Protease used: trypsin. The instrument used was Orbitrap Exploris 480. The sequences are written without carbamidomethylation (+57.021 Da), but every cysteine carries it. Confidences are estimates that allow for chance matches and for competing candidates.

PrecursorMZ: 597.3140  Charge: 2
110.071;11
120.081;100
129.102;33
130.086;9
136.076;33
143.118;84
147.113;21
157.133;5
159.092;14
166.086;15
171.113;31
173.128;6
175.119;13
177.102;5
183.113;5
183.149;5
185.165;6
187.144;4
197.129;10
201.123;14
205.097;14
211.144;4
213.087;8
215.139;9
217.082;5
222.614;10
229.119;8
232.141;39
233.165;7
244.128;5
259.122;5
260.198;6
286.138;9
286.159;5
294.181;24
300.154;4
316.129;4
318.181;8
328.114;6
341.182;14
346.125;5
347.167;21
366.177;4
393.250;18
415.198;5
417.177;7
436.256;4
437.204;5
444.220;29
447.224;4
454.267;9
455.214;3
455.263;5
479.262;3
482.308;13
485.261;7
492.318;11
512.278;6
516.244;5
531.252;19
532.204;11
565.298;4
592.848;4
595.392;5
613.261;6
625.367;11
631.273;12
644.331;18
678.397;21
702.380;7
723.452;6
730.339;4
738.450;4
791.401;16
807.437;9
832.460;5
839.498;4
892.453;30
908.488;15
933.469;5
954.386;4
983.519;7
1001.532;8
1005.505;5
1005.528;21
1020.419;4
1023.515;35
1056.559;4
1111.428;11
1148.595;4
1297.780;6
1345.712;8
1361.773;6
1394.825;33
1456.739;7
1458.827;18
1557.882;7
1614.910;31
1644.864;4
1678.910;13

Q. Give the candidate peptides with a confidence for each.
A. GLDTEWVVFK
Estimated confidence: near certain
Alternative assignments: none

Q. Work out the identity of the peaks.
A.
120.081 immonium F
143.118 a2
1023.515 y8
129.102 y1-H2O
171.113 b2
294.181 y2
147.113 y1
678.397 y5
393.250 y3
908.488 y7
159.092 immonium W
492.318 y4
532.204 internal-DTEW
130.086 y1-NH3
807.437 y6
286.138 b3
417.177 internal-TEW
328.114 internal-DTE-H2O
346.125 internal-DTE
516.244 internal-TEWV
1005.505 y8-H2O
415.198 internal-EWV